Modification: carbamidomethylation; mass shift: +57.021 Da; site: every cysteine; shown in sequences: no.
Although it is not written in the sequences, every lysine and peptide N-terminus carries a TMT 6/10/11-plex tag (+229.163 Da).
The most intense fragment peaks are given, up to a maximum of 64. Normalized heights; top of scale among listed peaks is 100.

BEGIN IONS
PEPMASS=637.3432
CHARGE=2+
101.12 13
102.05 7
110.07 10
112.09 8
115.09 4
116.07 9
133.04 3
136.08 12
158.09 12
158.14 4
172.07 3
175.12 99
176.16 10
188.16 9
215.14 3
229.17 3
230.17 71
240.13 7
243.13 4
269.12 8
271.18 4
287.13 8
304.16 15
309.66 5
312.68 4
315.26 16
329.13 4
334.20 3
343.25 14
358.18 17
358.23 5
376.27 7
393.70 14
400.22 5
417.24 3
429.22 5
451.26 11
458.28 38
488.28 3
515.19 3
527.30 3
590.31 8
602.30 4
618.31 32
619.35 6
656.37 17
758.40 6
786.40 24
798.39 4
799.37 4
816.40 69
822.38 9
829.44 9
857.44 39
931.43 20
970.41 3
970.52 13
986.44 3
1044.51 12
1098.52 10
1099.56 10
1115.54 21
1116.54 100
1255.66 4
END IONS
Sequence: LDCPAALER (99%)
Elemental formula: C51[13C]4H93N14[15N]O17S; Stretches of unproven order: P4-A5
Marked peaks: 175.12 (y(1)), 230.17 (tag ion), 816.40 (y(7)), 857.44 (b(6)), 458.28 (b(2)), 618.31 (b(3)), 786.40 (b(5)), 931.43 (y(8)), 656.37 (y(6)), 315.26 (a(1)), 304.16 (y(2)), 343.25 (b(1)), 970.52 (b(7)), 158.09 (y(1)-NH3), 1099.56 (b(8)), 829.44 (a(6)), 112.09 (immonium R-NH3), 287.13 (y(2)-NH3), 590.31 (a(3)), 102.05 (immonium E), 240.13 (PAA internal), 758.40 (a(5)), 400.22 (y(3)-NH3), 329.13 (CPA internal), 799.37 (y(7)-NH3), 243.13 (LE internal), 798.39 (y(7)-H2O), 488.28 (y(4)), 133.04 (immonium C(cam)), 417.24 (y(3)), 215.14 (LE-CO internal)

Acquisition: Sample: Nematostella vectensis. Recorded for this sample: material: decellularized mesoglea (extracellular matrix). The sample was digested using trypsin. Spectra were acquired on Q Exactive.